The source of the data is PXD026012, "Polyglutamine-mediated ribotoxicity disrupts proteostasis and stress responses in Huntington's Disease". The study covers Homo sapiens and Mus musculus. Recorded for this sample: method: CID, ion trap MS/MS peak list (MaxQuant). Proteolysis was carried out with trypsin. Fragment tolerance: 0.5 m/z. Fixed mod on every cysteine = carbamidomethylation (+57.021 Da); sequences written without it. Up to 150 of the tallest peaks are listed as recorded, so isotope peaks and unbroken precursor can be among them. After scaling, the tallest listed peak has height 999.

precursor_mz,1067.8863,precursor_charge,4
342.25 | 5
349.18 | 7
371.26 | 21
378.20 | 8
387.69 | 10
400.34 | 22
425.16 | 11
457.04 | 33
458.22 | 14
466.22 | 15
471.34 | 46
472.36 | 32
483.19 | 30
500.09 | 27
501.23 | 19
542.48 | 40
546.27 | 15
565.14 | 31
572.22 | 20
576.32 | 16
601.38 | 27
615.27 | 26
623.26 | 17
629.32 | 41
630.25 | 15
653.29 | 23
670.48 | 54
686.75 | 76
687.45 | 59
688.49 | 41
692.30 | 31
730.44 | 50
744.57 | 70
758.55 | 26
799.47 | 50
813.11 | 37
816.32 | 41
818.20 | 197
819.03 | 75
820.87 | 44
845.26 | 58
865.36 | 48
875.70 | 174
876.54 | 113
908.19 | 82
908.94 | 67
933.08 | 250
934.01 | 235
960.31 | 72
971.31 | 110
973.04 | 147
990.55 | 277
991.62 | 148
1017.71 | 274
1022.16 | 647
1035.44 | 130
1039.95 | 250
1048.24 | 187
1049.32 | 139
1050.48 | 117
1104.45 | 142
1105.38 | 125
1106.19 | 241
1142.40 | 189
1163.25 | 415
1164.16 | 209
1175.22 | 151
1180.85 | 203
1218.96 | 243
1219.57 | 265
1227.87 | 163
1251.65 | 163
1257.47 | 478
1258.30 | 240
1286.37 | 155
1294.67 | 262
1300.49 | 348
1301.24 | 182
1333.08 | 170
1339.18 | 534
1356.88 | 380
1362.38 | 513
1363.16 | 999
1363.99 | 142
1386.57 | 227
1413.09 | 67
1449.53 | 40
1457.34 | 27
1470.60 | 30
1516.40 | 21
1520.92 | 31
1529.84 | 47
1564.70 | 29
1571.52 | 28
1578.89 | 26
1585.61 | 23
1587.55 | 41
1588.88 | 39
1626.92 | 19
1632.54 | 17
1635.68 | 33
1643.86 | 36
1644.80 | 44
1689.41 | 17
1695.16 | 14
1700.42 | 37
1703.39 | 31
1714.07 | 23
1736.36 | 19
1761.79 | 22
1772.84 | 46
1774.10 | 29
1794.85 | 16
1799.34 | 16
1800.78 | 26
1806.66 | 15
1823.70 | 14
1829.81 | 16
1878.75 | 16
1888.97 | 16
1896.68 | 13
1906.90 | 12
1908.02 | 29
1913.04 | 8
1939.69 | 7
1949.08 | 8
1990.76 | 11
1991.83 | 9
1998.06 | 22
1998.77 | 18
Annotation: b(4) (371.26), y(7) 2+ (400.34), y(4) (471.34), b(5) (500.09), y(5) (542.48), b(6) (615.27), y(11) 2+ (629.32), y(6) (670.48), b(7) (730.44), y(13) 2+ (744.57), y(7) (799.47), y(14) 2+ (818.20), b(8) (845.26), y(15) 2+ (875.70), y(16) 2+ (933.08), b(17) 2+ (973.04), y(17) 2+ (990.55), y(18) 2+ (1048.24), y(29) 3+ (1142.40), y(20) 2+ (1163.25), y(30) 3+ (1180.85), y(21) 2+ (1227.87), b(22)-H2O 2+ or y(32)-NH3 3+ (1251.65), y(11) or y(32) 3+ (1257.47), y(33) 3+ (1300.49), y(35) 3+ (1362.38), b(14) (1585.61), b(15) (1700.42)
Assignment: LAADEDDDDDDEEDDDEDDDDDDFDDEEAEEKAPVKK with a sodium ion in place of a proton (+21.982 Da); the site is not settled [probable, 90%]
Organism: Homo sapiens
Precursor neutral mass: 4267.516 Da